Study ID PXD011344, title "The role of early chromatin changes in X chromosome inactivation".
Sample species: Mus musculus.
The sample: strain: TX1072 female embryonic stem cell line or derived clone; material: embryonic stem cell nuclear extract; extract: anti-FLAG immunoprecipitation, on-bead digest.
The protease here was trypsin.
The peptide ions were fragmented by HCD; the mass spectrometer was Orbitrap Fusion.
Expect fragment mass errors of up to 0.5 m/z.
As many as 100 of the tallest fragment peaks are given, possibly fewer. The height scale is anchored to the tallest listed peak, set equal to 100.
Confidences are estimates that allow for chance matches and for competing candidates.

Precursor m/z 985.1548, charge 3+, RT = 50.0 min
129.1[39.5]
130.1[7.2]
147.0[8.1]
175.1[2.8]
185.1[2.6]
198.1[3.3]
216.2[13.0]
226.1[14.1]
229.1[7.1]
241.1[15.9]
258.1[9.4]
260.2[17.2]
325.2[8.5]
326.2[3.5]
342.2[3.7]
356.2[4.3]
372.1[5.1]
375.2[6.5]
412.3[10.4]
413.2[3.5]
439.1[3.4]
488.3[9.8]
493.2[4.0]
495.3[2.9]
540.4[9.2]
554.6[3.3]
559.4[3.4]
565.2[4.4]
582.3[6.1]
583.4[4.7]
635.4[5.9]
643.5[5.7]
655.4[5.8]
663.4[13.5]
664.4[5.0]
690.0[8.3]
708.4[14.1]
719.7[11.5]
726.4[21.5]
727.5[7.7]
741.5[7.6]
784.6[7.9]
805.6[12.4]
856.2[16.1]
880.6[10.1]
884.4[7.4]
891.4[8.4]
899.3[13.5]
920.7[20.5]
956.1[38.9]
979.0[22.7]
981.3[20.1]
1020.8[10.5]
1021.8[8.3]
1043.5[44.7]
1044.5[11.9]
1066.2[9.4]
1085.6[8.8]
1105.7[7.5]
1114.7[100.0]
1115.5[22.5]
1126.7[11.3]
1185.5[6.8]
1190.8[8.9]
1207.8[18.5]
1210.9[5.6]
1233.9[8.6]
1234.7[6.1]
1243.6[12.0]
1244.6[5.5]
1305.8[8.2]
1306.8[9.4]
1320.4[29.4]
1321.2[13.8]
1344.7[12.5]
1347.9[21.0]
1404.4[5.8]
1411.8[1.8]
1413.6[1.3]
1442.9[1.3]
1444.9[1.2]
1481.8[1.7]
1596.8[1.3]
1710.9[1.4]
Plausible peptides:
#1 VSKPKWPPEDDVCKTEAPEDVDLDLK | 0.99
Mods: none
Calculated monoisotopic mass: 2952.4427 Da
Precursor mass error: -0.0 ppm
Intensity explained: 60%
Bond coverage: 15 of 25
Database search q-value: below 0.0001
Protein match: LIM domain and actin-binding protein 1 (Lima1, Q9ERG0)
Location: 549-574
Ions assigned:
- y10 or y20++, 1114.7
- y9, 1043.5
- y1-H2O, 129.1
- b17++, 956.1
- y23++, 1320.4
- b6, 726.4
- b24++, 1347.9
- b16++ or b8, 920.7
- y21++, 1207.8
- y2, 260.2
- b15++, 856.2
- b6-H2O, 708.4
- y12, 1344.7
- b14++ or y21+++, 805.6
- y11, 1243.6
- y9 M+1, 1044.5
- b20++, 1126.7
- b4, 412.3
- y23+++, 880.6
- y4, 488.3
- y19++, 1066.2
- b5, 540.4
- b22++, 1233.9
- b12++, 690.0
- y1, 147.0
- b6 M+1, 727.5
- b13++, 741.5
- y20-H2O++, 1105.7
- y3, 375.2
- b25++, 1404.4
- y11 M+1, 1244.6
- b4 M+1, 413.2
- b13, 1481.8
- b15, 1710.9